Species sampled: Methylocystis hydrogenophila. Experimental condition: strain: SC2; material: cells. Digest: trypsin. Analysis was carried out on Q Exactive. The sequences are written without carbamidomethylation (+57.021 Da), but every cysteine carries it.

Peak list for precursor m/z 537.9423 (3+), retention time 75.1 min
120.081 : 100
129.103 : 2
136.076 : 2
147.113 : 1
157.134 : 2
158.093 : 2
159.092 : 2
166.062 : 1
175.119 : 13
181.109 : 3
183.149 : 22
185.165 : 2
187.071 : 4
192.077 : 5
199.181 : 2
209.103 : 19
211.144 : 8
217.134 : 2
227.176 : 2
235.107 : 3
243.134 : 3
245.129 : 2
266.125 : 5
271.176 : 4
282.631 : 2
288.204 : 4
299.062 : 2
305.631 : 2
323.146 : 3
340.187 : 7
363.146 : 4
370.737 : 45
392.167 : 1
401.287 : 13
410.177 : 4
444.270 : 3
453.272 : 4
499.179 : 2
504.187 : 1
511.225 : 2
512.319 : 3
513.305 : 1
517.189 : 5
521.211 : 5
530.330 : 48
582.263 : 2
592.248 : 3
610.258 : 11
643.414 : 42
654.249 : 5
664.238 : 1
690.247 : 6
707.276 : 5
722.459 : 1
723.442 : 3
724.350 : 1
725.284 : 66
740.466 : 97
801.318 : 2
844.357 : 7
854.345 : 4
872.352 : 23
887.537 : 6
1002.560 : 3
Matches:
#1 AHGGSEADFPIEIIR (confidence 0.99)
Mods: none
Formula: C71H110N20O23
Calculated mass: 1610.8053 Da
Mass error: -0.1 ppm
Explained intensity: 92%
Cleavages seen: 12 of 14
From protein: Porphobilinogen deaminase (hemC, A0A3G8M3X7)
Protein positions: 31-45
Measured neutral mass: 1610.805 Da
Peak labels: y1 = 175.119 | y2 = 288.204 | y3 = 401.287 | y4 = 530.330 | y5 = 643.414 | y6 = 740.466 | y6^2+ = 370.737 | y7 = 887.537 | y7^2+ = 444.270 | y8 = 1002.560 | b2 = 209.103 | b3 = 266.125 | b4 = 323.146 | b5 = 410.177 | b7 = 610.258 | b7^2+ = 305.631 | b8 = 725.284 | b8^2+ = 363.146 | b9 = 872.352 | y1-17 = 158.093 | y2-17 = 271.176 | y4-18 = 512.319 | y4-17 = 513.305 | y6-18 = 722.459 | y6-17 = 723.442 | b5-18 = 392.167 | b6-18 = 521.211 | b7-18 = 592.248 | b8-18 = 707.276 | b9-18 = 854.345 | a2 = 181.109 | a7 = 582.263 | a9 = 844.357 | int(PI-28) = 183.149 | int(AD) = 187.071 | int(II-28) = 199.181 | int(PI) = 211.144 | int(FP-28) = 217.134 | int(II) = 227.176 | int(IE) = 243.134 | int(FP) = 245.129 | int(PIE) = 340.187 | int(PIEI) = 453.272 | imm(F) = 120.081